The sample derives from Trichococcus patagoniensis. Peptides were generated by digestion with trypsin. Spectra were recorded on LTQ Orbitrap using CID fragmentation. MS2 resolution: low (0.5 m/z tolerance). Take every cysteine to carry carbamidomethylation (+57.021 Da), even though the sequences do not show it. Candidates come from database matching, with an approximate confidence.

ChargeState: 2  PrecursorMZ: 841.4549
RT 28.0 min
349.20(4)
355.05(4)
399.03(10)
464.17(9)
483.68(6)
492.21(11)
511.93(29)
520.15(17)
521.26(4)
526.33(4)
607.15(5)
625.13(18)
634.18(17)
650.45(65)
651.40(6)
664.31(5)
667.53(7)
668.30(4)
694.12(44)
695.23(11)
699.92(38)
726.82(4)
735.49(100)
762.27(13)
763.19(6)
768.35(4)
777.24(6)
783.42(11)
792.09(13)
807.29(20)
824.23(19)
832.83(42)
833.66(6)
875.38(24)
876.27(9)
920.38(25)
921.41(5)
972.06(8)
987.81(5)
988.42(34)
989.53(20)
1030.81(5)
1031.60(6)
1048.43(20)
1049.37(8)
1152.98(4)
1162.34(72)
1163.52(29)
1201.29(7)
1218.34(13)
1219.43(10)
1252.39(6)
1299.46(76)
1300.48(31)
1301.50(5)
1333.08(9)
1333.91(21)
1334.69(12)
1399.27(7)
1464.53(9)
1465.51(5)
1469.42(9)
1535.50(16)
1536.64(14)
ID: VLAVHNQLITEDMAK (0.99)
Modifications: none
Precursor error: +5.0 ppm
Intensity explained: 75%
Backbone bonds with an ion: 13 of 14
Species: Trichococcus patagoniensis
Neutral mass: 1680.895 Da
Peak identities: {"y3": 349.20, "a4": 355.05, "y4": 464.17, "a5": 492.21, "b5": 520.15, "b5 isotope": 521.26, "b6": 634.18, "y11++": 650.45, "y6": 694.12, "y6 isotope": 695.23, "y12++": 699.92, "y13++": 735.49, "b7": 762.27, "b7 isotope": 763.19, "b14++": 768.35, "y14++": 792.09, "y7": 807.29, "precursor-H2O++": 832.83, "b8": 875.38, "b8 isotope": 876.27, "y8": 920.38, "y8 isotope": 921.41, "b9": 988.42, "b9 isotope": 989.53, "y9": 1048.43, "y9 isotope": 1049.37, "y10": 1162.34, "y10 isotope": 1163.52, "y11": 1299.46, "y11 isotope": 1300.48, "b13": 1464.53, "b13 isotope": 1465.51, "b14": 1535.50, "b14 isotope": 1536.64}